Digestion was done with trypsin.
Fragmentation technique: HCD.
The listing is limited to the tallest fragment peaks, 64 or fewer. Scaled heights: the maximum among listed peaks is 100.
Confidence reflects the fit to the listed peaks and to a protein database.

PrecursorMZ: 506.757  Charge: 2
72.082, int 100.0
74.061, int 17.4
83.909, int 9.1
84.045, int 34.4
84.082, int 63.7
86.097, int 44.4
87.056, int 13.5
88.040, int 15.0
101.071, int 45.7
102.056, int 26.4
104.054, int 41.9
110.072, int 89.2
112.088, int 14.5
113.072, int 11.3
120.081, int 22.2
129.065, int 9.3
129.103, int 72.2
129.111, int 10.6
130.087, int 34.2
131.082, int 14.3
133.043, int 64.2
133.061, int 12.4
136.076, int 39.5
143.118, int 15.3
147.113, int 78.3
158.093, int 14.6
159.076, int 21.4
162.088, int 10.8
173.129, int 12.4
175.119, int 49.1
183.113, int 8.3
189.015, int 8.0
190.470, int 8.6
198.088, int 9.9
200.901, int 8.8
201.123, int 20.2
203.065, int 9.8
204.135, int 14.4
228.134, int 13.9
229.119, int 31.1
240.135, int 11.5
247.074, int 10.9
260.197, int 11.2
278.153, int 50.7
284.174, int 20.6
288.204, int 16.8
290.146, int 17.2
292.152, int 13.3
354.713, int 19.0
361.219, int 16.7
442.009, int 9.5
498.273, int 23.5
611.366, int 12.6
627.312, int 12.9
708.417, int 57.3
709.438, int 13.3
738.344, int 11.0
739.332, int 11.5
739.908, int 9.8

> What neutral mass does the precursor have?
Multiplying (m/z − 1.00728) by 2 gives a neutral mass of 1011.499 Da.

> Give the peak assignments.
175.12: y1, 361.22: y3, 498.27: y4, 611.37: y5, 708.42: y6, 354.71: y6^2, 739.33: b7, 158.09: y1-NH3, 72.08: imm V, 86.10: imm L/I, 110.07: imm H, 112.09: imm R-NH3, 133.04: imm C(cam)

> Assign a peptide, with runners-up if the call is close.
1. SGC[+57.0215]PLHSVR [0.90]

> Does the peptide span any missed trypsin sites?
No site was missed.

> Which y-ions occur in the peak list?
y1, y3, y4, y5 and y6.

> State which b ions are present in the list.
b7.

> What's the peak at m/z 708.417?
Ion y6 is the peak at m/z 708.417: the last 6 residues (PLHSVR), charge 1+.